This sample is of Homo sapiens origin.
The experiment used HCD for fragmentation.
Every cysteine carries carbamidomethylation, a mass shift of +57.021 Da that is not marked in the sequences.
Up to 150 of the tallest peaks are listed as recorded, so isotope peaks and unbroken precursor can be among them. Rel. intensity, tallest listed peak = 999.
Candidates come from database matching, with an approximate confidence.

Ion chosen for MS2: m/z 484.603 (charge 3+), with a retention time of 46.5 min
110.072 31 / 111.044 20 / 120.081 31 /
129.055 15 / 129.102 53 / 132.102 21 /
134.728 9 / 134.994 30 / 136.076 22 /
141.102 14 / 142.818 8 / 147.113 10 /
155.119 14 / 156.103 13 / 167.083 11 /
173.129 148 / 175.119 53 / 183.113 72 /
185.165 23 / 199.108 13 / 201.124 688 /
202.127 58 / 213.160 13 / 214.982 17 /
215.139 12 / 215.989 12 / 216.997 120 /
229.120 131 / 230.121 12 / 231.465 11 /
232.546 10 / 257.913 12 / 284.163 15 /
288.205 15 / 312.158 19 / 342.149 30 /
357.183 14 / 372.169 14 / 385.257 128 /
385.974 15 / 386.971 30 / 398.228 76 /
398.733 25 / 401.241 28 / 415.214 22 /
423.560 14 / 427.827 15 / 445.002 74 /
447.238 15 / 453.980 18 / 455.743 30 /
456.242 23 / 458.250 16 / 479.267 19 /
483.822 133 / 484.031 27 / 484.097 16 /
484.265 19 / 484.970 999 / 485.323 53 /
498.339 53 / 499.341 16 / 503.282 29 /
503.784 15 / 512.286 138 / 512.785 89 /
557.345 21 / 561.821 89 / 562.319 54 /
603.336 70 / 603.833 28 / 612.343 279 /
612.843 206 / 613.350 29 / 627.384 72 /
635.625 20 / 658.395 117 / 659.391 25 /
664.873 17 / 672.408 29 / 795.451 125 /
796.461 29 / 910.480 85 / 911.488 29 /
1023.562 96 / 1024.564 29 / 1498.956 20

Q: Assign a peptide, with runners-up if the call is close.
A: DLTVLDHTRPTAL (99%)

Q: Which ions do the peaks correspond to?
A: 110.07 imm(H), 132.10 y1, 185.17 int(VL-CO), 199.11 int(PT), 201.12 a2, 202.13 a2 iso1, 213.16 int(VL), 215.14 int(LT), 229.12 b2, 230.12 b2 iso1, 312.16 b3-H2O, 398.23 y7²⁺, 398.73 y7²⁺ iso1, 401.24 y4, 455.74 y8²⁺, 456.24 y8²⁺ iso1, 503.28 y9-H2O²⁺, 503.78 y9-H2O²⁺ iso1, 512.29 y9²⁺, 512.79 y9²⁺ iso1, 557.35 y5, 561.82 y10²⁺, 562.32 y10²⁺ iso1, 603.34 y11-H2O²⁺, 603.83 y11-H2O²⁺ iso1, 612.34 y11²⁺, 612.84 y11²⁺ iso1, 613.35 y11²⁺ iso2, 658.40 y6, 795.45 y7, 796.46 y7 iso1, 910.48 y8, 911.49 y8 iso1, 1023.56 y9, 1024.56 y9 iso1